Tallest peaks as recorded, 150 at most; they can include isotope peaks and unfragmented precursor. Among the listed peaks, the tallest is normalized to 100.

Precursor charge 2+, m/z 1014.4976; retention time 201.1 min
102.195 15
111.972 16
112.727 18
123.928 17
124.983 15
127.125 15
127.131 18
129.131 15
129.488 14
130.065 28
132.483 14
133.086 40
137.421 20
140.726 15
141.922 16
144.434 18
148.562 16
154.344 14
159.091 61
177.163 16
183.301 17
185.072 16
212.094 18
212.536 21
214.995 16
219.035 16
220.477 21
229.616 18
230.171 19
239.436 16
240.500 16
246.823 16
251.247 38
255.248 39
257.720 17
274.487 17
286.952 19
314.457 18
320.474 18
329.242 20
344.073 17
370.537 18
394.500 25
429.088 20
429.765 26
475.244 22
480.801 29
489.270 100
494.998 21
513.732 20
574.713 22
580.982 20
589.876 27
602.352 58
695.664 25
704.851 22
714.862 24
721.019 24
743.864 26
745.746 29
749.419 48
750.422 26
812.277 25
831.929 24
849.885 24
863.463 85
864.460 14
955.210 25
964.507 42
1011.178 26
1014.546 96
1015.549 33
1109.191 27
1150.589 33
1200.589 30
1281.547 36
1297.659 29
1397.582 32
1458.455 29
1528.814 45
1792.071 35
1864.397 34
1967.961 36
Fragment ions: 329.242 (b1) | 489.270 (b2) | 602.352 (b3) | 749.419 (b4) | 863.463 (b5) | 964.507 (b6) | 1150.589 (b7) | 159.091 (immonium W) | 230.171 (tag ion) | 127.125 (reporter ion) | 127.131 (reporter ion) | 129.131 (reporter ion) | 750.422 (b4 M+1) | 864.460 (b5 M+1)
Top candidate: (tmt)-VC(cam)IFNTWLQNTMASN
Reliability: 99%
Also possible: -
Modified residues: a TMT 6/10/11-plex tag on the N-terminus and carbamidomethylation on C2; Calculated monoisotopic mass: 2026.9808 Da; Mass error: -0.1 ppm; Matched intensity: 25%; Bonds covered: 7 of 14; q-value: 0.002; From protein: trypsin (A0A3Q2D2T2); Residues: 228-242; Protein's organism: Cyprinodon variegatus; Order not shown by the fragments: L8-N15

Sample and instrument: The sample originates from Cyprinodon variegatus. The sample: run type: fraction series; material: liver; sex: male; TMT mix: 5 ethinyl estradiol 100 ng/L pools and 5 solvent control (DMSO) pools; time: 7 days exposure. The peptides come from proteins digested with trypsin. Measurements were performed with LTQ Orbitrap Elite as the instrument.